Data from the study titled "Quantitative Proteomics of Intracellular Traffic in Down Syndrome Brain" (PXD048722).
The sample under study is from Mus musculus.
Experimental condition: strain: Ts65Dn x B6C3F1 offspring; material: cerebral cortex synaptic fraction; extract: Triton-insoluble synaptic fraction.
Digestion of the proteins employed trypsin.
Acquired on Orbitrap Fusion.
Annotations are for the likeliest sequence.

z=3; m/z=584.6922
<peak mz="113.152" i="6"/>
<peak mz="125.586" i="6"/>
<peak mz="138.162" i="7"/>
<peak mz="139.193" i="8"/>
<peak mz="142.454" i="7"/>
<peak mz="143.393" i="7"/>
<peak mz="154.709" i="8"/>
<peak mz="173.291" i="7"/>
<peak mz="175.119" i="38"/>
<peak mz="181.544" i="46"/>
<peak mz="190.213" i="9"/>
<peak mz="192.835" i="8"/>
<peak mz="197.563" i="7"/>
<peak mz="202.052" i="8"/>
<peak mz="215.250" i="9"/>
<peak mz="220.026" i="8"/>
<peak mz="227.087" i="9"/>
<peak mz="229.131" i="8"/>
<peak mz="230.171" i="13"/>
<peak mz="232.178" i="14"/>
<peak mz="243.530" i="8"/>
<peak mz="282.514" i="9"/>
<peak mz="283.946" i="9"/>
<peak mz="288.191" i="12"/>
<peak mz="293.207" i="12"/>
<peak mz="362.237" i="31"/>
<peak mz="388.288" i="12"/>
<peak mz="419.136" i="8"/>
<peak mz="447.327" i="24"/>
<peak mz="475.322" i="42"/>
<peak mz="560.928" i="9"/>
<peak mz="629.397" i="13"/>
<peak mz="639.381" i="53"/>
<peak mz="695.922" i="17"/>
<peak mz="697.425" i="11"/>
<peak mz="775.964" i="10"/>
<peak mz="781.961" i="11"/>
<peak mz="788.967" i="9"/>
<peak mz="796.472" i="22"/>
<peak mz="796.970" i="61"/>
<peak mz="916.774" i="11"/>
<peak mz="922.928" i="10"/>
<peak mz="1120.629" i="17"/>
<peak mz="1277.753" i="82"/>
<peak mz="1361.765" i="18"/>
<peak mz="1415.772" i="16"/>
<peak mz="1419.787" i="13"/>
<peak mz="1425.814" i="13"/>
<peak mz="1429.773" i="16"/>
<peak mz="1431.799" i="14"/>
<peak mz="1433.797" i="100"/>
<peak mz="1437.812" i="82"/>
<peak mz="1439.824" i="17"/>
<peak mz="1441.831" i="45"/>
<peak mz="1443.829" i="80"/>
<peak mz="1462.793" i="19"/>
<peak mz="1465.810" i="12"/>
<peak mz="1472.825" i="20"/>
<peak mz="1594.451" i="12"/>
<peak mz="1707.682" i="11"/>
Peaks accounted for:
y1 +R	175.119
y10	1277.753
y10++	639.381
y11++ +L	695.922
b1 +[+304.2071]-G	362.237
b2 +L	475.322
b4 +PG	629.397
b9++	697.425
y2-NH3	229.131
a2	447.327
Proposed peptide: [+304.2071]-GLPGSGK[+304.2071]STLAR (high, 90%)
Mods: a TMTpro tag on the N-terminus and a TMTpro tag on K7
Protein: 2',3'-cyclic-nucleotide 3'-phosphodiesterase (Cnp, P16330)
Residues: 57-68
Taxon: Mus musculus
Observed mass: 1751.055 Da
Residues the ladder does not order: P3-G4, S5-T9, L10-A11